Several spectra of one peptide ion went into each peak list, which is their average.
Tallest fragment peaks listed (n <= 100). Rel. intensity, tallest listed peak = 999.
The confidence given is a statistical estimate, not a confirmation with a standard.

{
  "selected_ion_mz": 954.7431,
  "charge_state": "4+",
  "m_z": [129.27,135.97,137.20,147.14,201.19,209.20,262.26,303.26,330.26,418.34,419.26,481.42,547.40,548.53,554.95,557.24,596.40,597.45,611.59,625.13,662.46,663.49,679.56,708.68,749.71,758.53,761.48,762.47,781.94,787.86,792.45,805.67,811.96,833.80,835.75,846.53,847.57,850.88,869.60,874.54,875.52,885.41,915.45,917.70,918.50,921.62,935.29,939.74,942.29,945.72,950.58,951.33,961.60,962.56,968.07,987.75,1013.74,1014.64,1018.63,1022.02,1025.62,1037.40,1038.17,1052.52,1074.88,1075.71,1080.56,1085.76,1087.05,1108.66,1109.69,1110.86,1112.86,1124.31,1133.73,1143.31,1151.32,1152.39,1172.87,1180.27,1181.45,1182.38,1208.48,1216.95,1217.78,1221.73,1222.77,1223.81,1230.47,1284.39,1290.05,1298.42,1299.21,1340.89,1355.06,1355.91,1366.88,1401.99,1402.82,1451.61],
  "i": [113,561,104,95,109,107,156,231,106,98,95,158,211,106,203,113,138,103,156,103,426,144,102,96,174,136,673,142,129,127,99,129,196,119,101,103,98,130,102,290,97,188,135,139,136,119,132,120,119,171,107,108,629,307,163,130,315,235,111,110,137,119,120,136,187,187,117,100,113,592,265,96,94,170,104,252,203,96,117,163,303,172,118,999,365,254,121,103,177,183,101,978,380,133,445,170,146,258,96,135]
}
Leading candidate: FNQGFLAHVASGQGTPLRPGPLDAYLFSLVDEDRK
Chance of being right: 99%
Other candidates: n/a
Modifications: none | Formula: C173H263N47O51 | Theoretical neutral mass: 3814.9431 Da | Matched intensity: 54% | Bond coverage: 19 of 34
Fragment annotation:
ion	m/z
Y immonium	135.97
y1	147.14
b2	262.26
y2	303.26
y3	418.34
y8^2	481.42
y4	547.40
y9^2	554.95
y10^2	611.59
y5	662.46
y5 M+1	663.49
b13^2 or b20^3	679.56
b15^2	758.53
y6	761.48
y6 M+1	762.47
y7	874.54
y7 M+1	875.52
b8	915.45
y8	961.60
y8 M+1	962.56
y17^2 or y27^3	968.07
y28^3	1013.74
b20^2	1018.63
y9	1108.66
y9 M+1	1109.69
y20^2	1151.32
b23^2	1181.45
b24^2	1216.95
y10	1221.73
y10 M+1	1222.77
y22^2	1230.47
b25^2	1298.42
b26^2	1355.06
y26^2	1401.99
y27^2	1451.61

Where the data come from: Organism: Zea mays. The fragments were produced by HCD. The fragment scans are low resolution (about ±0.5 m/z).